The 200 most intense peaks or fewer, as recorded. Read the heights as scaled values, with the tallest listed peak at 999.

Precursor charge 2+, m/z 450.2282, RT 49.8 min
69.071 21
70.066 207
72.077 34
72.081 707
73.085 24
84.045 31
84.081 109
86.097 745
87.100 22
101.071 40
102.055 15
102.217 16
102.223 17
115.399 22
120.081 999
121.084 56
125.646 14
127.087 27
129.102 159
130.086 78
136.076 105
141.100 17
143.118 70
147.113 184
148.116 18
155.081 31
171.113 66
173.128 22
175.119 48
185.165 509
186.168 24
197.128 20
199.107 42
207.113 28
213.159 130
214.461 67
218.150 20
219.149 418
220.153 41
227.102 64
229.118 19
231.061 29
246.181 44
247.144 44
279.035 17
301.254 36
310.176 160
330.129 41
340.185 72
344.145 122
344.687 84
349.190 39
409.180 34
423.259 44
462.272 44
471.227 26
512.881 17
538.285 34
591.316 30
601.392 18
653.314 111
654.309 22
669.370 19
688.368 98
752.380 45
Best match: FVDDLYK (99%)
Modifications: none
Precursor mass error: -2.0 ppm
Cleavages seen: 6 of 6
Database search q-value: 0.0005
Measured neutral mass: 898.442 Da
Peaks accounted for: 72.08 (V immonium); 73.09 (V immonium iso1); 84.08 (K-NH3 immonium); 86.10 (L/I immonium); 87.10 (L/I immonium iso1); 120.08 (F immonium); 121.08 (F immonium iso1); 129.10 (y1-H2O); 130.09 (y1-NH3); 136.08 (Y immonium); 147.11 (y1); 148.12 (y1 iso1); 219.15 (a2); 220.15 (a2 iso1); 229.12 (internal DL); 231.06 (internal DD); 247.14 (b2); 310.18 (y2); 330.13 (internal VDD); 344.15 (internal DDL); 423.26 (y3); 538.29 (y4); 653.31 (y5); 752.38 (y6)

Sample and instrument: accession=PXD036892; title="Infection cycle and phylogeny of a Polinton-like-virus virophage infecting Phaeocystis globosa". Conditions of this sample: method: Q Exactive HF. Proteolytic enzyme: trypsin. These are HCD spectra.